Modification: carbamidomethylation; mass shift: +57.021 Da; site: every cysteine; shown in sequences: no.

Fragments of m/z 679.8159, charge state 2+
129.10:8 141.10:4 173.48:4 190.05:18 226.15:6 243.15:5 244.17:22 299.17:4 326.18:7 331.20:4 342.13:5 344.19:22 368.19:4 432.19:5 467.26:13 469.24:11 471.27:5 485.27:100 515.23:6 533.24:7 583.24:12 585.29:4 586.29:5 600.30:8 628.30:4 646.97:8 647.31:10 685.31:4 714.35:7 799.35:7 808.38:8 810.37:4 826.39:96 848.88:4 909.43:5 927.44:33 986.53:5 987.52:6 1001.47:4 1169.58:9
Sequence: [Acetyl]-M[Oxidation]K[GG]TPEDPGSPK (prob. 0.99)
Elemental formula: C56H91N15O22S; Calculated monoisotopic mass: 1357.6184 Da; Precursor mass error: -0.8 ppm; Explained intensity: 83%; Bonds covered: 7 of 10; Protein match: Solute carrier family 23 member 1 (Slc23a1, Q9Z2J0); Taxon: Mus musculus; Measured neutral mass: 1357.617 Da
Annotation:
129.10 8 y1-H2O
141.10 4 ?
173.48 4 ?
190.05 18 b1
226.15 6 y2-H2O
243.15 5 ?
244.17 22 y2
299.17 4 ?
326.18 7 internal K[GG]T-H2O
331.20 4 y3
342.13 5 internal PED
344.19 22 internal K[GG]T
368.19 4 b2-CH4SO
432.19 5 b2
467.26 13 y5-H2O
469.24 11 b3-CH4SO
471.27 5 ?
485.27 100 y5
515.23 6 b3-H2O
533.24 7 b3
583.24 12 internal PEDPGS
585.29 4 y10++
586.29 5 ?
600.30 8 y6
628.30 4 ?
646.97 8 ?
647.31 10 ?
685.31 4 ?
714.35 7 ?
799.35 7 ?
808.38 8 y8-H2O
810.37 4 b6-CH4SO
826.39 96 y8
848.88 4 ?
909.43 5 y9-H2O
927.44 33 y9
986.53 5 ?
987.52 6 ?
1001.47 4 ?
1169.58 9 y10

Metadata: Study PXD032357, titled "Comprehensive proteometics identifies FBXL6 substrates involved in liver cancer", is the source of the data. Organism(s): Mus musculus. Recorded for this sample: material: liver tissue; health: hepatocellular carcinoma. The protease used was trypsin. Spectra from Orbitrap Fusion, fragmentation method HCD.